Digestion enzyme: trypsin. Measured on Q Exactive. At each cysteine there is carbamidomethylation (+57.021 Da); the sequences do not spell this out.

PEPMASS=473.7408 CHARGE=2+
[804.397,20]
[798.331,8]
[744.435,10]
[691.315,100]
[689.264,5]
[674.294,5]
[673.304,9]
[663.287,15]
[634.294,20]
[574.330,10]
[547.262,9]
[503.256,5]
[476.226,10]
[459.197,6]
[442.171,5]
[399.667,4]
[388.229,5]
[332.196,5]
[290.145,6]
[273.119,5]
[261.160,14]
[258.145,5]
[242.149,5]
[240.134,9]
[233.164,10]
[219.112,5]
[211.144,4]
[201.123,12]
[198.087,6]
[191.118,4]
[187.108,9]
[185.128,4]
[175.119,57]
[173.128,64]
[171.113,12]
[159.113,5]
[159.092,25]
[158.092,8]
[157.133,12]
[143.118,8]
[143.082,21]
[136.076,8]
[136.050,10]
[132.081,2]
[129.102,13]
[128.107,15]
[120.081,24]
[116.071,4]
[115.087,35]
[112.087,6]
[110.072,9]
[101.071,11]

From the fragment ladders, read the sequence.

For precursor m/z 473.7408 and charge 2+: neutral mass 945.467 Da.

y ladder, read from the C-terminal end, beginning with water plus a proton (19.018):
y1 175.119: +156.101 = R
y2 290.145: +115.026 = D
y3 476.226: +186.081 = W
y4 547.262: +71.036 = A
y5 634.294: +87.032 = S
y6 691.315: +57.021 = G
y7 804.397: +113.082 = L/I
Gap between the last y ion and the whole peptide (MH+): 142.08 = a mass that would fit A + A

Partial sequence: <142.08>LGSAWDR. L stands for leucine or isoleucine, which have the same mass.

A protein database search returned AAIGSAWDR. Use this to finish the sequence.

142.08 = AA (calculated 142.074)
Peptide mass: 945.467 Da (calculated).

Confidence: near certain, 99%
Matched peaks:
- 175.119: y1
- 290.145: y2
- 476.226: y3
- 547.262: y4
- 634.294: y5
- 691.315: y6
- 804.397: y7
- 143.082: b2
- 158.092: y1-NH3
- 273.119: y2-NH3
- 459.197: y3-NH3
- 673.304: y6-H2O
- 674.294: y6-NH3
- 115.087: a2
- 143.118: int IG-CO
- 157.133: int AI-CO
- 171.113: int IG
- 185.128: int AI
- 240.134: int IGS-H2O
- 242.149: int AIG
- 258.145: int IGS
- 112.087: imm R-NH3
- 159.092: imm W